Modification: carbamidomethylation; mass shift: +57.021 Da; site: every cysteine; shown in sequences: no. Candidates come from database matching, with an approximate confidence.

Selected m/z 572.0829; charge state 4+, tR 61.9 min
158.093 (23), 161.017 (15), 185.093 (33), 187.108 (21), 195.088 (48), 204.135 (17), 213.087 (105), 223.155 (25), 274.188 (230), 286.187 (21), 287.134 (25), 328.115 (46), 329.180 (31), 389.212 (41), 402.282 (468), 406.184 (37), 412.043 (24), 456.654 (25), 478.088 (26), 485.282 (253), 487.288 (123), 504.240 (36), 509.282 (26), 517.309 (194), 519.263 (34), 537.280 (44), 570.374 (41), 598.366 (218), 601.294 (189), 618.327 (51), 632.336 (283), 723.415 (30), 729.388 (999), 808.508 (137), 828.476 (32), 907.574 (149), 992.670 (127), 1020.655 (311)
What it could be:
1. RLTNIPLVLHGASAIPDDVRK - 90%
Modified residues: none; Elemental formula: C101H173N31O29; Precursor error: +0.4 ppm; Bonds covered: 9 of 20; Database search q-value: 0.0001; Organism: Helicobacter pylori; Measured neutral mass: 2284.302 Da
Assignments: 402.282 [y3] | 517.309 [y4] | 632.336 [y5] | 729.388 [y6] | 485.282 [b4] | 598.366 [b5] | 808.508 [b7] | 907.574 [b8] | 1020.655 [b9] | 286.187 [y2-NH3] | 570.374 [a5] | 185.093 [PD-CO internal] | 195.088 [HG internal] | 213.087 [PD internal] | 287.134 [GASA internal] | 328.115 [PDD internal] | 329.180 [LTN internal]

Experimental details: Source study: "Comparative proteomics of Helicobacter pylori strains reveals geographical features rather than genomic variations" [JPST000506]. The sample: organism: Helicobacter pylori. Peptides were produced with trypsin as the protease.